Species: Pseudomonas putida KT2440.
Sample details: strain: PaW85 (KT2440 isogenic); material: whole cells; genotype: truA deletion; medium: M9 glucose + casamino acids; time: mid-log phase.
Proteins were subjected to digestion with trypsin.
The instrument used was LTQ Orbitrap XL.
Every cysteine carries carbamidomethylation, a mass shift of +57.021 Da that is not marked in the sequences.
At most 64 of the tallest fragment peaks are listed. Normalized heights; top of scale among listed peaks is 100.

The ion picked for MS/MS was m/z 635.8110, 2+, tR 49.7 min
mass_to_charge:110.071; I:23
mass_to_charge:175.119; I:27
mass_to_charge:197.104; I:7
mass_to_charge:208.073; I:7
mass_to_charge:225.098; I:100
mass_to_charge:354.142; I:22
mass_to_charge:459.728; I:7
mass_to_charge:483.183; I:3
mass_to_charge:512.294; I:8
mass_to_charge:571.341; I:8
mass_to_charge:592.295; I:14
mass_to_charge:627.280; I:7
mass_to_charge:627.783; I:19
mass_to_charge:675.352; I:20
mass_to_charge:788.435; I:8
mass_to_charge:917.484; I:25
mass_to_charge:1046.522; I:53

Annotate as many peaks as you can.
y1: 175.119
y4: 512.294
y5: 675.352
y6: 788.435
y7: 917.484
y8: 1046.522
y9^2: 592.295
b2: 225.098
b3: 354.142
b4: 483.183
a2: 197.104
imm. H: 110.071

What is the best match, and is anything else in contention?
SHEELYHVTR (almost certain)

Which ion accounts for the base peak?
The peak at m/z 225.098 is the ion b2, which here means the first 2 residues (SH), charge 1+.

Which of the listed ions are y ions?
y1, y4, y5, y6, y7, y8 and y9.